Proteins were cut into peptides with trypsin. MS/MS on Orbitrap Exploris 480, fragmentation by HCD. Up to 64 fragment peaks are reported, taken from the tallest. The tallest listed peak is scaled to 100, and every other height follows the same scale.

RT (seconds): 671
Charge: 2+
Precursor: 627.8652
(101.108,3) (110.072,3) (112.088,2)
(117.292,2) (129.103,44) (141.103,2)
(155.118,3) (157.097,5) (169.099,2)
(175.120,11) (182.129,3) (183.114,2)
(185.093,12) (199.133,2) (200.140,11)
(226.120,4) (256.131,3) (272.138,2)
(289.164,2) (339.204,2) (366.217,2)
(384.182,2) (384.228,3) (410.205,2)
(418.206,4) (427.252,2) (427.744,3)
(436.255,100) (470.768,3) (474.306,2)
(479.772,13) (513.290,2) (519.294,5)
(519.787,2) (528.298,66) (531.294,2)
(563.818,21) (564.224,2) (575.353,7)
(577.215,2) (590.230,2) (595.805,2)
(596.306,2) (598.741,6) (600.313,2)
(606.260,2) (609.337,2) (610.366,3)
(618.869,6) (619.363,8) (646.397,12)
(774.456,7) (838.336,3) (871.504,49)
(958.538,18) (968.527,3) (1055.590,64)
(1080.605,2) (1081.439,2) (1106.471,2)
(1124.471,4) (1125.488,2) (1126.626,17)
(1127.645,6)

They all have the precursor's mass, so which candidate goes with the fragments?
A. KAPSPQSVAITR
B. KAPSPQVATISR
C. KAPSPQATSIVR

C
Tally of matched b and y ions: 15 for A, 15 for B and 17 for C.

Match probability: 0.99
Ion assignments:
- 175.120: y1
- 474.306: y4
- 575.353: y5
- 646.397: y6
- 774.456: y7
- 871.504: y8
- 436.255: y8++
- 958.538: y9
- 479.772: y9++
- 1055.590: y10
- 528.298: y10++
- 1126.626: y11
- 563.818: y11++
- 200.140: b2
- 384.228: b4
- 609.337: b6
- 1080.605: b11
- 427.252: y8-H2O++
- 427.744: y8-NH3++
- 470.768: y9-H2O++
- 519.294: y10-H2O++
- 519.787: y10-NH3++
- 182.129: b2-H2O
- 183.114: b2-NH3
- 366.217: b4-H2O
- 101.108: a1
- 141.103: internal AP-CO
- 157.097: internal PS-CO
- 169.099: internal AP
- 185.093: internal PS
- 226.120: internal PQ
- 256.131: internal APS
- 410.205: internal PSPQ
- 112.088: immonium R-NH3